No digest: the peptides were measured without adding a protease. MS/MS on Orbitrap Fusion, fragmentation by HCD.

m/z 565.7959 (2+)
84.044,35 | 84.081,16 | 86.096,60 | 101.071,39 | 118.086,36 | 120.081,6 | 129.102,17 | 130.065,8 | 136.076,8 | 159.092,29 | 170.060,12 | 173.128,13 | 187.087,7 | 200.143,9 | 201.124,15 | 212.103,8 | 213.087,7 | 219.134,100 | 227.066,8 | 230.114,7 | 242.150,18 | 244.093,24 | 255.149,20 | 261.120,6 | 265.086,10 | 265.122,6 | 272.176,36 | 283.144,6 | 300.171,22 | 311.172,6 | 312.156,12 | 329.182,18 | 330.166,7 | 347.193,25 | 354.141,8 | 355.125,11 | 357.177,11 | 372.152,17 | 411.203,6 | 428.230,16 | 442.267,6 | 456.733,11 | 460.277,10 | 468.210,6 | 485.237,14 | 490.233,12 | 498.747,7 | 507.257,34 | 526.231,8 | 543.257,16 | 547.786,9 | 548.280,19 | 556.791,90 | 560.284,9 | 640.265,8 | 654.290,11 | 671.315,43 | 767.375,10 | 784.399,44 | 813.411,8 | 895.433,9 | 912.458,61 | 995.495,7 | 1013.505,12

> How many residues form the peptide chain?
The peptide is 9 residues long.

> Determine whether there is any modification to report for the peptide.
No.

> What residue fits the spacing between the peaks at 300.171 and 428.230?
The gap comes to 128.059. The residue that fits is glutamine (Q), residue mass 128.059.

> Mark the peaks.
mz,ion
84.044,immonium Q-NH3
86.096,immonium L/I
101.071,immonium Q
118.086,y1
159.092,immonium W
201.124,y2-H2O
212.103,int(QT-H2O)
219.134,y2
230.114,int(QT)
242.150,int(LQ)
244.093,int(QD)
272.176,a2
300.171,b2
329.182,y3-H2O
330.166,y3-NH3
347.193,y3
357.177,int(LQD)
372.152,int(QDQ)
411.203,b3-NH3
428.230,b3
442.267,y4-H2O
460.277,y4
485.237,int(LQDQ)
526.231,b4-NH3
543.257,b4
556.791,prec-H2O²⁺
654.290,b5-NH3
671.315,b5
767.375,b6-NH3
784.399,b6
813.411,y7-H2O
895.433,b7-NH3
912.458,b7
995.495,b8-H2O
1013.505,b8

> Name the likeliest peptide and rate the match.
WLQDQIQTV [very strong]